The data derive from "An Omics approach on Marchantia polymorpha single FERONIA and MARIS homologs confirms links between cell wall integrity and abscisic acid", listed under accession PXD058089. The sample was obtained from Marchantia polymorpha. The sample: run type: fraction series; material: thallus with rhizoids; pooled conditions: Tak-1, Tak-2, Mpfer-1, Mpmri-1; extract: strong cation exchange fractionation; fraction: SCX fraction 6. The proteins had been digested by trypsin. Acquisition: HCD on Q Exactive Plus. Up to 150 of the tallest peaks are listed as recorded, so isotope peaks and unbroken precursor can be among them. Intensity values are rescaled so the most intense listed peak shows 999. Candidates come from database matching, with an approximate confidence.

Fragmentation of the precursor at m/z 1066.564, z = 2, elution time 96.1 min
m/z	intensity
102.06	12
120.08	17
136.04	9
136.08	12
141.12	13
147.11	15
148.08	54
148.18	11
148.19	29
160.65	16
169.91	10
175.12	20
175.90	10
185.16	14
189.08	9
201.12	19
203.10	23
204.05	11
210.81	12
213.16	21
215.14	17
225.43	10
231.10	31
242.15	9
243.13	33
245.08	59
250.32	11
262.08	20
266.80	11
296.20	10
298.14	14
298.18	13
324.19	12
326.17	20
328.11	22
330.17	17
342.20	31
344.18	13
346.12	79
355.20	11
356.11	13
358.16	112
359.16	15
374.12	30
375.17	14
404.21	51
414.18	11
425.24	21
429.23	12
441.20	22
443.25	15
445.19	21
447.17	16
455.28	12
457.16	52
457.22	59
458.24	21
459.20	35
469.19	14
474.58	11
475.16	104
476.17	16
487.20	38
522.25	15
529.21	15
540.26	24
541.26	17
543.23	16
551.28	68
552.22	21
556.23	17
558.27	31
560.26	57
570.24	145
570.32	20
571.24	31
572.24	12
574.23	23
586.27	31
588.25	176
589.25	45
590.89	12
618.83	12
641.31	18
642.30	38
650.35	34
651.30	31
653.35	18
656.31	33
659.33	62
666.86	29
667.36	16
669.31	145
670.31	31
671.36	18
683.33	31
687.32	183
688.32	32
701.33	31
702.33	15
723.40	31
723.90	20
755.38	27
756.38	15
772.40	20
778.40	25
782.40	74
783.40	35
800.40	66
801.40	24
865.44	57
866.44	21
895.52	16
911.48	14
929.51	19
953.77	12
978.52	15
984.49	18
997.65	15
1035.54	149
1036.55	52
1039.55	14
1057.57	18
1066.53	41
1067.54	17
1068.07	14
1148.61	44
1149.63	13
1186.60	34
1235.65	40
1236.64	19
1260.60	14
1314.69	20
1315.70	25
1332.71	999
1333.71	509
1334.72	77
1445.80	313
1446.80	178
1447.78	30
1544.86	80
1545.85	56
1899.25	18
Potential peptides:
1) TEDELVLPSIGLSQVFGAEK (0.99)
Molecular formula: C95H154N22O33 | Calculated monoisotopic mass: 2131.1049 Da | Share of listed intensity explained: 78% | Bonds covered: 16 of 19 | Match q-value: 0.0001 | Neutral mass: 2131.113 Da | Residues whose order the peaks leave open: T1-E2, G17-E19
Ion assignments:
  102.06 immonium E
  120.08 immonium F
  147.11 y1
  185.16 int LV-CO
  201.12 int SI
  203.10 a2
  213.16 int LV
  215.14 int EL-CO
  231.10 b2
  243.13 int EL
  245.08 int ED
  298.18 int LPS
  324.19 int ELV-H2O
  328.11 b3-H2O
  330.17 y3-NH3
  342.20 int ELV
  346.12 b3
  355.20 int PSIG
  356.11 int EDE-H2O
  358.16 int DEL
  359.16 int DEL 13C
  374.12 int EDE
  404.21 y4
  455.28 int ELVL
  457.16 b4-H2O
  475.16 b4
  476.17 b4 13C
  487.20 int EDEL
  551.28 y5
  560.26 a5
  570.24 b5-H2O
  571.24 b5-H2O 13C
  572.24 b5-H2O 13C2
  588.25 b5
  589.25 b5 13C
  650.35 y6
  659.33 a6
  666.86 y13^2
  667.36 y13^2 13C
  669.31 b6-H2O
  670.31 b6-H2O 13C
  687.32 b6
  688.32 b6 13C
  723.40 y14^2
  723.90 y14^2 13C
  772.40 a7
  778.40 y7
  782.40 b7-H2O
  783.40 b7-H2O 13C
  800.40 b7
  801.40 b7 13C
  865.44 y8
  866.44 y8 13C
  978.52 y9
  984.49 b9
  1035.54 y10
  1036.55 y10 13C
  1148.61 y11
  1235.65 y12
  1236.64 y12 13C
  1314.69 y13-H2O
  1315.70 y13-NH3
  1332.71 y13
  1333.71 y13 13C
  1334.72 y13 13C2
  1445.80 y14
  1446.80 y14 13C
  1544.86 y15
  1545.85 y15 13C